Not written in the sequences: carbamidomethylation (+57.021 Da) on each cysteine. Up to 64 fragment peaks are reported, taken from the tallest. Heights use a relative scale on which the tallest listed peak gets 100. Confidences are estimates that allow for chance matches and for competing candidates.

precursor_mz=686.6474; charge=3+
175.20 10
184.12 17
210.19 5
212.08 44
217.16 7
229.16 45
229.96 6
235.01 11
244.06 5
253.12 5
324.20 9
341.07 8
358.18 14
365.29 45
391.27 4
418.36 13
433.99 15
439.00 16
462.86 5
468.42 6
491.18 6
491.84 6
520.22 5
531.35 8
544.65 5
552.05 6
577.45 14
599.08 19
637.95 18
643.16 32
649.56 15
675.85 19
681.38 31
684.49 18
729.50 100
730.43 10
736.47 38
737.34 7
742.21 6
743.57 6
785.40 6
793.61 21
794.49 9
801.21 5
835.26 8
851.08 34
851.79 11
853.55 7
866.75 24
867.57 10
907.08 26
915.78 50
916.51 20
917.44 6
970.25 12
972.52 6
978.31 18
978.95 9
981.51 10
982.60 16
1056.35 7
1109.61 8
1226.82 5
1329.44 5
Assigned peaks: 175.20 [y(1)], 212.08 [b(2)-17], 229.16 [b(2)], 358.18 [b(3)], 365.29 [y(6)(2+)], 418.36 [y(3)], 433.99 [y(7)(2+)], 531.35 [y(4)], 729.50 [y(6)], 730.43 [y(6) 13C], 736.47 [y(12)(2+)], 785.40 [b(7)-17], 793.61 [y(13)(2+)], 851.08 [y(14)(2+)], 866.75 [y(7)], 867.57 [y(7) 13C], 915.78 [y(15)(2+)], 972.52 [y(16)(2+)], 981.51 [y(8)], 1109.61 [y(9)], 1329.44 [b(11)]
Sequence: NNEDNSQFKDHPTLNER
Certainty: 99%
Bonds covered: 12 of 16 | Species: Homo sapiens | Cleavage: one end was not made by the enzyme | Stretches of unproven order: S6-F8, P12-T13, N15-E16

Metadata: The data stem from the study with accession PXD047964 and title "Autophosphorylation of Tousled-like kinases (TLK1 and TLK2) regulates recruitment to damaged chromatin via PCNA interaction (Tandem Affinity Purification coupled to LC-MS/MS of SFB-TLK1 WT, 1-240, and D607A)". Biological source: Homo sapiens. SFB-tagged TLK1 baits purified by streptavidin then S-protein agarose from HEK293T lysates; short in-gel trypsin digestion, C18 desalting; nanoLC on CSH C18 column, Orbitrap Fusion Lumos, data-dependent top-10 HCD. The sample: strain: HEK293T; material: cells; treatment: tandem affinity purification with SFB-TLK1 bait; extract: streptavidin and S-protein affinity purified complexes. Proteins were cut into peptides with trypsin. Recorded on Orbitrap Fusion Lumos. MS2 resolution: low (0.5 m/z tolerance).